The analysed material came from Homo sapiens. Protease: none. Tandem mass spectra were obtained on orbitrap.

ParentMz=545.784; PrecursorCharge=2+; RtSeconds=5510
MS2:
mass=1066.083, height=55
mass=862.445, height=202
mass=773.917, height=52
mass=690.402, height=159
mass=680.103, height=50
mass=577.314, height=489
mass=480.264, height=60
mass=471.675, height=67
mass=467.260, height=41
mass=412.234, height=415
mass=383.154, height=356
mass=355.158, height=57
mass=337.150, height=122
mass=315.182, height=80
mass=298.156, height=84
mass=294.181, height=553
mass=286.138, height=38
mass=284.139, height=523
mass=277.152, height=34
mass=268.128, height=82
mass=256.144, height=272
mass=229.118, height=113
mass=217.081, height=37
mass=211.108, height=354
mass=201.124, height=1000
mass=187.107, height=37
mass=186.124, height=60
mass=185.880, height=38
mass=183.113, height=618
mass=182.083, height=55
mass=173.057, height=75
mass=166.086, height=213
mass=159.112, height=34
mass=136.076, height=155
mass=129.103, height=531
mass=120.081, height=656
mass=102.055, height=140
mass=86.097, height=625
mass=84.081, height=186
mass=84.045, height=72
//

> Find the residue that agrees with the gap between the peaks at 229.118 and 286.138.
Spacing 57.020 -> glycine (G), residue mass 57.021.

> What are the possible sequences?
EVGDLPWKF
Reliability: 0.99

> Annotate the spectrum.
84.045 imm E-H2O, 84.081 imm K-NH3, 86.097 imm L/I, 102.055 a1+, 120.081 imm F, 166.086 y1+, 173.057 internal-GD, 201.124 a2+, 211.108 b2-H2O+, 229.118 b2+, 256.144 internal-PW-CO, 268.128 b3-H2O+, 277.152 y2-NH3+, 284.139 internal-PW, 286.138 b3+, 294.181 y2+, 315.182 internal-WK, 383.154 b4-H2O+, 412.234 internal-PWK, 480.264 y3+, 577.314 y4+, 690.402 y5+, 862.445 y7+